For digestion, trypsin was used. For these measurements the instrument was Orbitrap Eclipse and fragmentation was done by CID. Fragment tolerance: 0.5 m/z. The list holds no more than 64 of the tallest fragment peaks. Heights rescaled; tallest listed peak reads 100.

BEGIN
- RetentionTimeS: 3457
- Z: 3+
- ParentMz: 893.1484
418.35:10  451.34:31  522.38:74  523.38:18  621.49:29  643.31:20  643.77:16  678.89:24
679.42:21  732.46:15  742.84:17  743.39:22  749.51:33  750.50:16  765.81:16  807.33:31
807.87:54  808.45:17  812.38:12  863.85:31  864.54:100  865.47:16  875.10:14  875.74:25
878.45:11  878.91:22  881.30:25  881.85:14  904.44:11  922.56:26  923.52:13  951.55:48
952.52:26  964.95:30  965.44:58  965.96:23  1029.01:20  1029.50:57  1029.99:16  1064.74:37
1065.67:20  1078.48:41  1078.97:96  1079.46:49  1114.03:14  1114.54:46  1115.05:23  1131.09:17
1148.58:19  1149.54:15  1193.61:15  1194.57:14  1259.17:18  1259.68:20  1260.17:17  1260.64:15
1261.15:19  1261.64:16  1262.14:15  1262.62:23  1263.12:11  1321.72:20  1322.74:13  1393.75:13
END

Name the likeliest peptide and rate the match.
(tmtpro)-ISGTASTPEHAQELSDQVAK(tmtpro)
Estimated probability: 0.99

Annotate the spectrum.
[(451.34, "y1"), (522.38, "y2"), (621.49, "y3"), (749.51, "y4"), (864.54, "y5"), (951.55, "y6"), (1064.74, "y7"), (1193.61, "y8"), (1321.72, "y9"), (878.45, "y13++"), (418.35, "b1"), (922.56, "b7"), (1148.58, "b9"), (678.89, "b11++"), (742.84, "b12++"), (807.87, "b13++"), (863.85, "b14++"), (965.44, "b16++"), (1029.50, "b17++"), (1078.97, "b18++"), (1114.54, "b19++"), (732.46, "y4-NH3"), (904.44, "b7-H2O"), (523.38, "y2 M+1"), (750.50, "y4 M+1"), (865.47, "y5 M+1"), (923.52, "b7 M+1"), (952.52, "y6 M+1"), (1065.67, "y7 M+1"), (1149.54, "b9 M+1"), (1194.57, "y8 M+1"), (1322.74, "y9 M+1")]

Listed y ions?
y1, y2, y3, y4, y5, y6, y7, y8, y9 and y13.

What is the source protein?
Polysaccharide chain length determinant N-terminal domain-containing protein (KY5_0164c, A0A291Q0S6), residues 107 to 126.

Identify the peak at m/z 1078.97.
Ion b18++ is the peak at m/z 1078.97: the first 18 residues (ISGTASTPEHAQELSDQV), charge 2+.